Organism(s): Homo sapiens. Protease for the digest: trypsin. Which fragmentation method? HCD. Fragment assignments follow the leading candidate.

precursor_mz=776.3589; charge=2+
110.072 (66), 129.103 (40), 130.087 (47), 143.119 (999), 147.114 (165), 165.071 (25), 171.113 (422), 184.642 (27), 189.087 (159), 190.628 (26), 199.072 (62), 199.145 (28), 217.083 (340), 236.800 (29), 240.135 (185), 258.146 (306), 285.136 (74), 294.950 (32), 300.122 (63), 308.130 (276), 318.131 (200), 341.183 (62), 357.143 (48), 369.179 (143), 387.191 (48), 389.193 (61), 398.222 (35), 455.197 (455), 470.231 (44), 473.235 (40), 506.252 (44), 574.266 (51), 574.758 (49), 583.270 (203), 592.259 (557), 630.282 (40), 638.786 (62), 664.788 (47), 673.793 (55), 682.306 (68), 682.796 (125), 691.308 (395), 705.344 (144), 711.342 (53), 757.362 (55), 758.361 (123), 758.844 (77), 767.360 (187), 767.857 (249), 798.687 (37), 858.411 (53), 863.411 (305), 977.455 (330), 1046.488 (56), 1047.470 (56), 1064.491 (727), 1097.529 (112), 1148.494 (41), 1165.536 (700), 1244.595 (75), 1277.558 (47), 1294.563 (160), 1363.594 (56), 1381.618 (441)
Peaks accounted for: 110.072 immonium H | 129.103 y1-H2O | 130.087 y1-NH3 | 143.119 a2 | 147.114 y1 | 171.113 b2 | 189.087 int(TS) | 199.072 int(SE-H2O) | 217.083 int(SE) | 240.135 b3-H2O | 258.146 b3 | 285.136 int(HF) | 300.122 int(SET-H2O) | 318.131 int(SET) | 369.179 b4-H2O | 387.191 b4 | 398.222 int(LHF) | 470.231 b5-H2O | 574.266 y10-H2O^2 | 574.758 y10-NH3^2 | 583.270 y10^2 | 638.786 y11-H2O^2 | 682.306 y12-H2O^2 | 682.796 y12-NH3^2 | 691.308 y12^2 | 758.361 y6-NH3 | 767.360 precursor-H2O^2 | 767.857 precursor-NH3^2 | 977.455 y8 | 1046.488 y9-H2O | 1047.470 y9-NH3 | 1064.491 y9 | 1165.536 y10 | 1277.558 y11-NH3 | 1363.594 y12-H2O | 1381.618 y12
Peptide: GISETSN[Deamidated]SALHFC[Carbamidomethyl]K
Confidence in the match: 90%
Mods: deamidation on N7 and carbamidomethylation on C13 | Elemental formula: C65H102N18O24S | Error: -0.2 ppm | Share of listed intensity explained: 71% | Bond coverage: 6 of 13 | Taxon: Homo sapiens